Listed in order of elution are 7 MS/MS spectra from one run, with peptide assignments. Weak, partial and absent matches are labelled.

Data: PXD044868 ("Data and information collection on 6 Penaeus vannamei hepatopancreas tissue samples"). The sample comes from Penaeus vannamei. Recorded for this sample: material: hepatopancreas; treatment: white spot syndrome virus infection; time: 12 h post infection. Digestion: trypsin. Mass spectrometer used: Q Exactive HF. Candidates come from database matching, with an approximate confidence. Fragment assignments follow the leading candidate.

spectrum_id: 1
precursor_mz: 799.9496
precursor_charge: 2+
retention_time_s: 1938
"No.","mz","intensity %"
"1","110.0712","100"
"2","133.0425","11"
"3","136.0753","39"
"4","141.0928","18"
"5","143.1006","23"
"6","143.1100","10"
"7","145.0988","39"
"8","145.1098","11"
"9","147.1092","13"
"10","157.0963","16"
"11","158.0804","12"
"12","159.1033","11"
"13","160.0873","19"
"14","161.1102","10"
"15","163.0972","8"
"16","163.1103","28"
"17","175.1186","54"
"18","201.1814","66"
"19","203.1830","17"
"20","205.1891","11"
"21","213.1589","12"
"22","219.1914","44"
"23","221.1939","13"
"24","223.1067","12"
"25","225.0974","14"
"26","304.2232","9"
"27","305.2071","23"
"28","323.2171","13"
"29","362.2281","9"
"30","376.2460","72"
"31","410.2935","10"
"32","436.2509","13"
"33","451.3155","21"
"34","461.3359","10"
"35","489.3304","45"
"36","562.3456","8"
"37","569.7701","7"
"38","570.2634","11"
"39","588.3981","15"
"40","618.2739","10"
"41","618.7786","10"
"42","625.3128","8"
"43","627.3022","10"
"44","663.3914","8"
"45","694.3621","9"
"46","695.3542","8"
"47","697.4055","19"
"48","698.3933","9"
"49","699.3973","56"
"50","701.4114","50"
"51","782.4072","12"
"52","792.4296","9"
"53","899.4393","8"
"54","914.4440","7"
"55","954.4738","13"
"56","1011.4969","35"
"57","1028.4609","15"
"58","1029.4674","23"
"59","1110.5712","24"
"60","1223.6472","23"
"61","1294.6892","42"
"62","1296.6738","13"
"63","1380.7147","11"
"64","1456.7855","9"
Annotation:
175.1186: y1 +R
694.3621: y6
954.4738: y8 +PY
1011.4969: y9 +G
1110.5712: y10 +V
1223.6472: y11 +L
376.2460: b1 +[+304.2054]-A
489.3304: b2 +L
588.3981: b3 +V
461.3359: a2
110.0712: imm(H)
136.0753: imm(Y)
Proposed peptide: [+304.2054]-ALVGPYGPHVER (99%)
Calculated monoisotopic mass: 1597.8883 Da
Precursor neutral mass: 1597.885 Da
Termini: one end was not made by the enzyme
Order not fixed by the main ion series: P5-Y6, G7-E11

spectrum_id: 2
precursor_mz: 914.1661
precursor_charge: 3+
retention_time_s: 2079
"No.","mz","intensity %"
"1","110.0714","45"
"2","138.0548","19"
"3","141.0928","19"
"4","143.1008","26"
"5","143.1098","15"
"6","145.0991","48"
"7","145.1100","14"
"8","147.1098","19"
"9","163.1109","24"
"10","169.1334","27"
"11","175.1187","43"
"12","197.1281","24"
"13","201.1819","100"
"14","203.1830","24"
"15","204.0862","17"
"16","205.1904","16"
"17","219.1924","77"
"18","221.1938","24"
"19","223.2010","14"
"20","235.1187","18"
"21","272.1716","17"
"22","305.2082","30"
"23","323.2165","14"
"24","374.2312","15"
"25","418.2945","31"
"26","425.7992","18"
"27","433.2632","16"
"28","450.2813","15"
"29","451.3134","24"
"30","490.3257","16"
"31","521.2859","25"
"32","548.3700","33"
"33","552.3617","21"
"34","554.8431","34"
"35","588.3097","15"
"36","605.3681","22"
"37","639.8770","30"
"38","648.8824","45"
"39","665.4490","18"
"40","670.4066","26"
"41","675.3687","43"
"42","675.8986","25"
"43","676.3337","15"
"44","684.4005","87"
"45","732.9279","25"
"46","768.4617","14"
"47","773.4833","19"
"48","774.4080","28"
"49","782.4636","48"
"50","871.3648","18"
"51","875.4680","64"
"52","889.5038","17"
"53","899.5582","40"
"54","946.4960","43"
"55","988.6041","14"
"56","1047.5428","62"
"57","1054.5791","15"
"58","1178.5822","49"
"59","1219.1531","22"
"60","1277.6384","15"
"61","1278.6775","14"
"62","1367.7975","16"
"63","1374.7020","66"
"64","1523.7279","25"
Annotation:
451.3134: y1 +K[+304.2054]
552.3617: y2 +T
665.4490: y3 +L
899.5582: y5 +PH
450.2813: y5++
433.2632: b1 +[+304.2054]-Q
988.6041: b6
110.0714: imm(H)
305.2082: tag ion
Proposed peptide: [+304.2054]-QSLLELHGTASGNNDPHLTK[+304.2054] (75%)
Precursor neutral mass: 2739.476 Da

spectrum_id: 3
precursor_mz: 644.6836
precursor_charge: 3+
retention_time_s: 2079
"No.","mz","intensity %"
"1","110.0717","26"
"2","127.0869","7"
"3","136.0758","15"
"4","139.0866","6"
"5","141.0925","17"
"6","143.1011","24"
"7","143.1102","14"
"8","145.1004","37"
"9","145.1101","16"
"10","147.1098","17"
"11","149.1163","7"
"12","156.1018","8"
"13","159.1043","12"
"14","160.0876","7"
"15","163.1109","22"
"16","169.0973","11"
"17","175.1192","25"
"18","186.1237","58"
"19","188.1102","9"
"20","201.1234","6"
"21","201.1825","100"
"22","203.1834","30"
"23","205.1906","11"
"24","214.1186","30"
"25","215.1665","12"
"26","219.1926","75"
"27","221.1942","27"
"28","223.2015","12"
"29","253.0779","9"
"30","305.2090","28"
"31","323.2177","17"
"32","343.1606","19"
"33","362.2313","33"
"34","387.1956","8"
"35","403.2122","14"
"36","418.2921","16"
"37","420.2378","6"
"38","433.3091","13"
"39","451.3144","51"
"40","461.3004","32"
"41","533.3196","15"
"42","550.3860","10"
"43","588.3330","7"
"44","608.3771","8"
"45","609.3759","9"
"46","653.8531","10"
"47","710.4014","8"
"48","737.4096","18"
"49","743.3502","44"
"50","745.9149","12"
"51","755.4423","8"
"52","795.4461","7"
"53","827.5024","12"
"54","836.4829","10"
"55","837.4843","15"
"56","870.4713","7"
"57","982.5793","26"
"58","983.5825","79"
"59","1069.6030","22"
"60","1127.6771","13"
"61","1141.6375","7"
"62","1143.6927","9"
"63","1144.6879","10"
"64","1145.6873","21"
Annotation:
175.1192: y1 +R
403.2122: y3 +PM
743.3502: y6 +PNE
588.3330: y7++ +K[+304.2054]
653.8531: y8++ +M
710.4014: y9++ +I
745.9149: y10++ +A
795.4461: y11++ +V
214.1186: b2 +NV
343.1606: b3 +E
737.4096: y10-NH3++
870.4713: b13-H2O++
186.1237: a2
Proposed peptide: NVEVAIMK[+304.2054]PNEPMR (99%)
Calculated monoisotopic mass: 1931.0275 Da
Precursor neutral mass: 1931.029 Da
Order not fixed by the main ion series: N1-V2, P9-E11, P12-M13

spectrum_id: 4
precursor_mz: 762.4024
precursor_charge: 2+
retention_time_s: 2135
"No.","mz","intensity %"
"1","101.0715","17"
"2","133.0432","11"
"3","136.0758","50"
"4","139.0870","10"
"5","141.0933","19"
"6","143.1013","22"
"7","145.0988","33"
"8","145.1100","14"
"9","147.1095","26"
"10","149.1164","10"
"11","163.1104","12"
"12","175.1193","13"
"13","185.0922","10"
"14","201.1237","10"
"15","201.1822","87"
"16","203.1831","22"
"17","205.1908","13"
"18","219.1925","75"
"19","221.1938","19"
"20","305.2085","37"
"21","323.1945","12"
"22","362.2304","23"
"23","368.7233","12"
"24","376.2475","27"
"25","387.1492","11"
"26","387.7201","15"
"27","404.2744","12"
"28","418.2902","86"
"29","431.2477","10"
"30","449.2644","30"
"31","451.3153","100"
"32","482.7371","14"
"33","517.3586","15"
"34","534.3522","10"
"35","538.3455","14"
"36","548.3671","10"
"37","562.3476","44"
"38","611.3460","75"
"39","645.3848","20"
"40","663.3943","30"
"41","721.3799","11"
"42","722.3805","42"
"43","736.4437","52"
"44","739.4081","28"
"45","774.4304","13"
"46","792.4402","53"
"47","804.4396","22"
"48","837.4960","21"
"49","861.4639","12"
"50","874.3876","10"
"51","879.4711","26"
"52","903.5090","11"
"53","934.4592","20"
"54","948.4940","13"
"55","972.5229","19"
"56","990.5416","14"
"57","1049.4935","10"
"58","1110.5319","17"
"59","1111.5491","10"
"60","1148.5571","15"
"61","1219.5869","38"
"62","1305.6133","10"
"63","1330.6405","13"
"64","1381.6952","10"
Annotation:
175.1193: y1 +R
934.4592: y7
1049.4935: y8 +D
1148.5571: y9 +V
376.2475: b1 +[+304.2054]-A
562.3476: a3
133.0432: imm(C(cam))
Proposed peptide: [+304.2054]-AVDNVC[+57.0215]IIC[+57.0215]R (55%)
Precursor neutral mass: 1522.790 Da

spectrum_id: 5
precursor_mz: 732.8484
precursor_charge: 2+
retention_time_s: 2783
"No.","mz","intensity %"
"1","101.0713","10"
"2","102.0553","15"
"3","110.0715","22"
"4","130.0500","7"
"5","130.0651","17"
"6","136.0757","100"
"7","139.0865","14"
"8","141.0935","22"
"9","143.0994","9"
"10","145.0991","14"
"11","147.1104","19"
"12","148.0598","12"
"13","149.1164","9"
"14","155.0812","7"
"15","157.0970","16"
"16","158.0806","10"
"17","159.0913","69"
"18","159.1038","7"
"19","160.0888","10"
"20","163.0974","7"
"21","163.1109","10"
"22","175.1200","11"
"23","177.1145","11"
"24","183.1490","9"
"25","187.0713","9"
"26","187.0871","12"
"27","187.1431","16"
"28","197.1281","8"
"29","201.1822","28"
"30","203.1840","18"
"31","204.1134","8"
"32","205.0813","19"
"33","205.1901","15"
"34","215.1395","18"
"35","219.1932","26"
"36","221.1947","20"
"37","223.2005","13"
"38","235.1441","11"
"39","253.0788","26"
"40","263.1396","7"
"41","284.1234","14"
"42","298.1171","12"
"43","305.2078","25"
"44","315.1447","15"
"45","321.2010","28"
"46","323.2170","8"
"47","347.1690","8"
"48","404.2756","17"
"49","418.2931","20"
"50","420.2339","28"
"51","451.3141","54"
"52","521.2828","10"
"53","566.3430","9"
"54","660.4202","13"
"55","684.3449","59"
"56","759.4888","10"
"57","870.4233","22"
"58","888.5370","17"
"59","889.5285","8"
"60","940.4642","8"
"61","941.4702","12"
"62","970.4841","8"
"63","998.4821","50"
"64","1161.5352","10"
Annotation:
148.0598: y1 +E
205.0813: y2 +G
420.2339: b1 +[+304.2054]-D
521.2828: b2 +T
684.3449: b3 +Y
870.4233: b4 +W
998.4821: b5 +Q
1161.5352: b6 +Y
130.0500: y1-H2O
187.0713: y2-H2O
970.4841: a5
101.0713: imm(Q)
102.0553: imm(E)
136.0757: imm(Y)
159.0913: imm(W)
305.2078: tag ion
Proposed peptide: [+304.2054]-DTYWQYVGE (99%)
Calculated monoisotopic mass: 1463.6876 Da
Precursor neutral mass: 1463.682 Da
Termini: one end was not made by the enzyme
Order not fixed by the main ion series: none

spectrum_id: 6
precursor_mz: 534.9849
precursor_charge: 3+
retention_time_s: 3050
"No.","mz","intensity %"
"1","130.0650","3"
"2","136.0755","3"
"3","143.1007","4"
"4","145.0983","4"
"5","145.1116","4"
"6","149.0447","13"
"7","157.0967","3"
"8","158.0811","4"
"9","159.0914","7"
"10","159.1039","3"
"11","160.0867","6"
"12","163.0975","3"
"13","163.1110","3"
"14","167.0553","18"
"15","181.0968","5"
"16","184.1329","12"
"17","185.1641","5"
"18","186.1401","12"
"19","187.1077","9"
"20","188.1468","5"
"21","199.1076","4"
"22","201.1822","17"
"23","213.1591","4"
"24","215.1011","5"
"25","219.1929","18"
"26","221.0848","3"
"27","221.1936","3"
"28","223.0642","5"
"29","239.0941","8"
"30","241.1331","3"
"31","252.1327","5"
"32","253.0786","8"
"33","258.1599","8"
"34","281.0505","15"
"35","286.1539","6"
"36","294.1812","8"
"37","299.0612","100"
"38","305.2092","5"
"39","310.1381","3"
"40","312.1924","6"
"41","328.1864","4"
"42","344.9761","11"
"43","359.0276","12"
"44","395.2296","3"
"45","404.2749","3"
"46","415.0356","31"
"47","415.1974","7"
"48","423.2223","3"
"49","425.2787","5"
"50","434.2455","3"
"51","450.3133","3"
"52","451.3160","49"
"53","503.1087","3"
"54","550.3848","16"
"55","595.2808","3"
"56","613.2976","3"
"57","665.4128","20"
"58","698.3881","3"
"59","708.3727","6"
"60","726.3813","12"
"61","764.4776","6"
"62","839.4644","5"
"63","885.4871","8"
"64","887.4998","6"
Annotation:
451.3160: y1 +K[+304.2054]
550.3848: y2 +V
665.4128: y3 +D
764.4776: y4 +V
286.1539: b2 +WV
415.1974: b3 +E
613.2976: b5 +PT
726.3813: b6 +I
839.4644: b7 +L
595.2808: b5-H2O
708.3727: b6-H2O
258.1599: a2
698.3881: a6
294.1812: int. PTI-H2O
312.1924: int. PTI
328.1864: int. LVD
159.0914: imm(W)
305.2092: tag ion
Proposed peptide: WVEPTILVDVK[+304.2054] (99%)
Calculated monoisotopic mass: 1601.9335 Da
Precursor neutral mass: 1601.933 Da
Order not fixed by the main ion series: W1-V2, P4-T5

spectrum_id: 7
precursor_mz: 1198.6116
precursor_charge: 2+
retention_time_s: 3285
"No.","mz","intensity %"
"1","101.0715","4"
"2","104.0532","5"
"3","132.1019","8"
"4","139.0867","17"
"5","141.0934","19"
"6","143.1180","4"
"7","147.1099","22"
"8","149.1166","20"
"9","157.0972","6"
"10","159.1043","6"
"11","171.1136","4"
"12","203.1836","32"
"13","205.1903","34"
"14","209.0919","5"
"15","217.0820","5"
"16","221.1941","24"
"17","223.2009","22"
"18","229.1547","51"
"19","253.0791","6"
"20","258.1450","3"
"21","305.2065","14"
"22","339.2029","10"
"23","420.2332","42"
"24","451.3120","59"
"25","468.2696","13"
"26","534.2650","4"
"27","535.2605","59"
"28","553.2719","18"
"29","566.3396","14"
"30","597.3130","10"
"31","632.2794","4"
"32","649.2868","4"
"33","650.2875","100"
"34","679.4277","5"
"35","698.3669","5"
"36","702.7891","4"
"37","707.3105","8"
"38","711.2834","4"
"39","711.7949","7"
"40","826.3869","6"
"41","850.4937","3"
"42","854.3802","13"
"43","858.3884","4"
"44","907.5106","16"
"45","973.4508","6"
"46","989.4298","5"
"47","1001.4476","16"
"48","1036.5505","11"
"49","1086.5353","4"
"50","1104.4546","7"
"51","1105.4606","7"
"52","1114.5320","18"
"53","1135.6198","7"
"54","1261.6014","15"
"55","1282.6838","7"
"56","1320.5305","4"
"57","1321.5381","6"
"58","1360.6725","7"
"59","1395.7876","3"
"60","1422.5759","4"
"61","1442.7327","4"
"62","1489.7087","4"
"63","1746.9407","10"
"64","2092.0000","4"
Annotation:
451.3120: y1 +K[+304.2054]
566.3396: y2 +D
679.4277: y3 +I
850.4937: y5 +GN
907.5106: y6 +G
1036.5505: y7 +E
1135.6198: y8 +V
1282.6838: y9 +F
1395.7876: y10 +L
1746.9407: y13 +GFF
420.2332: b1 +[+304.2054]-D
535.2605: b2 +D
650.2875: b3 +N[+0.9840]
707.3105: b4 +G
854.3802: b5 +F
1001.4476: b6 +F
1114.5320: b7 +L
1261.6014: b8 +F
1360.6725: b9 +V
1489.7087: b10 +E
632.2794: b3-H2O
826.3869: a5
973.4508: a6
1086.5353: a7
Proposed peptide: [+304.2054]-DDN[+0.9840]GFFLFVEGGNIDK[+304.2054] (99%)
Calculated monoisotopic mass: 2395.2157 Da
Precursor neutral mass: 2395.209 Da
Order not fixed by the main ion series: G12-N13